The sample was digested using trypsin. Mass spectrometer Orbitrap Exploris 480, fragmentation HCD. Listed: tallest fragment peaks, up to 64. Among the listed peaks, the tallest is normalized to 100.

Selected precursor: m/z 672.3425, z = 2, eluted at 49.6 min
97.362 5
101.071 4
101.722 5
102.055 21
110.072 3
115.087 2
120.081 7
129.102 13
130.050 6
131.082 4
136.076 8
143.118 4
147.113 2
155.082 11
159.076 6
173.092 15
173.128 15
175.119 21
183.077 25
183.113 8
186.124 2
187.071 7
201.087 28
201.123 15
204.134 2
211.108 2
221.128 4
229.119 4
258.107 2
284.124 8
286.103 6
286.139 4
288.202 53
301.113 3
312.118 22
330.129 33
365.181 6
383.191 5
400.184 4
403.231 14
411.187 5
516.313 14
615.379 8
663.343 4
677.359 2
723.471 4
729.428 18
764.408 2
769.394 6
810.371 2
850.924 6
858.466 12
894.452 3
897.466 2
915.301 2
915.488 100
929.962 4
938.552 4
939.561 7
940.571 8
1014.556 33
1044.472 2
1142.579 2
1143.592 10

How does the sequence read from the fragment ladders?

The precursor sits at m/z 672.3425 with charge 2+, so the neutral mass is 1342.670 Da.

y series, read from the C-terminus, beginning at water plus a proton (19.018):
y1 175.119: +156.101 = R
y2 288.202: +113.083 = L/I
y3 403.231: +115.029 = D
y4 516.313: +113.082 = L/I
y5 615.379: +99.066 = V
y6 729.428: +114.049 = N
y7 858.466: +129.038 = E
y8 915.488: +57.022 = G
y9 1014.556: +99.068 = V
y10 1143.592: +129.036 = E
Intact peptide (MH+) less the final y ion: 200.09 = a gap that fits A + E (order open)

From a start of one proton (1.007), the b ions read from the N-terminal end:
b2 201.087: +200.080 = a gap that fits A + E, or C + P (order open)
b3 330.129: +129.042 = E

From these steps alone: {200.080}EVGENVLDLR. I and L are not distinguished.

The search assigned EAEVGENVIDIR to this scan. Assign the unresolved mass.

- EA: calculated 200.080, observed 200.080
Whole peptide: calculated 1342.673 Da, measured 1342.670.

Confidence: secure, 99%
Identified fragments:
102.06: a1
159.08: int GE-CO
173.09: a2
175.12: y1
183.08: b2-H2O
187.07: int GE
201.09: b2
201.12: int EV-CO
211.11: int EV-H2O
229.12: int EV
286.14: int EVG
288.20: y2
301.11: int GEN
312.12: b3-H2O
330.13: b3
400.18: int VGEN
403.23: y3
411.19: b4-H2O
516.31: y4
615.38: y5
663.34: precursor-H2O(2+)
729.43: y6
858.47: y7
915.49: y8
1014.56: y9
1143.59: y10